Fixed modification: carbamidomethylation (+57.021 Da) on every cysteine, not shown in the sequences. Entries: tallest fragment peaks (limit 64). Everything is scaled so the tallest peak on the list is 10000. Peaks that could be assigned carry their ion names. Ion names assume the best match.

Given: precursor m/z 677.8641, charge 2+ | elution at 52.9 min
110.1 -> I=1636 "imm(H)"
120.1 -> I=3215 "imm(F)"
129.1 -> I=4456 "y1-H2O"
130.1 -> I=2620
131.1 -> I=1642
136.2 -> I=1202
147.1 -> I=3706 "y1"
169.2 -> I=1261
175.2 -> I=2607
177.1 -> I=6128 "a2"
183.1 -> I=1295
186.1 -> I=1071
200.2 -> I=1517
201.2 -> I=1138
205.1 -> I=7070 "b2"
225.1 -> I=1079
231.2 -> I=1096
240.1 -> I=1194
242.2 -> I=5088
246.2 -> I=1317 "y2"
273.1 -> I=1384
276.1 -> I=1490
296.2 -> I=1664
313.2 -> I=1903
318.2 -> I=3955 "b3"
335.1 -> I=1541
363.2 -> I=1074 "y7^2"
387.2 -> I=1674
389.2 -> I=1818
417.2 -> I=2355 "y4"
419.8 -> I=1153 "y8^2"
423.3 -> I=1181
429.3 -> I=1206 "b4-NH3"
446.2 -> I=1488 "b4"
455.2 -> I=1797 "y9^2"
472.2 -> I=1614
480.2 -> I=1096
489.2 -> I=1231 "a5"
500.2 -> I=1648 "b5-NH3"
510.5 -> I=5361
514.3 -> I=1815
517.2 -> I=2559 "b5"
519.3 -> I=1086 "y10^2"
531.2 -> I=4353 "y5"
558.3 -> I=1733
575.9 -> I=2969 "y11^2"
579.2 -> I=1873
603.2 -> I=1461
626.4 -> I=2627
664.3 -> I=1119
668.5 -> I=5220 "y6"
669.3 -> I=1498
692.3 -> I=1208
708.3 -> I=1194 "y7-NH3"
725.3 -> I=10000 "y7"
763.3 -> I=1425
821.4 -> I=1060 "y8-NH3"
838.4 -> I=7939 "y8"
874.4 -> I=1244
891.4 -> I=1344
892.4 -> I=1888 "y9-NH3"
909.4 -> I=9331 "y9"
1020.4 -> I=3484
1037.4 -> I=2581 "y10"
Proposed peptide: GFLQALGHNGNVK (99%)
PTMs: none; Formula: C60H95N19O17; Mass error: -1.2 ppm; Bonds covered: 10 of 12; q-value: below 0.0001; Measured neutral mass: 1353.714 Da

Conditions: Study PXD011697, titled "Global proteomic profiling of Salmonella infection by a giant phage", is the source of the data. The biological material was derived from Salmonella phage SPN3US. Sample conditions: material: cells; medium: M9CA medium with glucose. Digest: trypsin. MS/MS acquired on Orbitrap Fusion Lumos. Fragment tolerance: 0.5 m/z.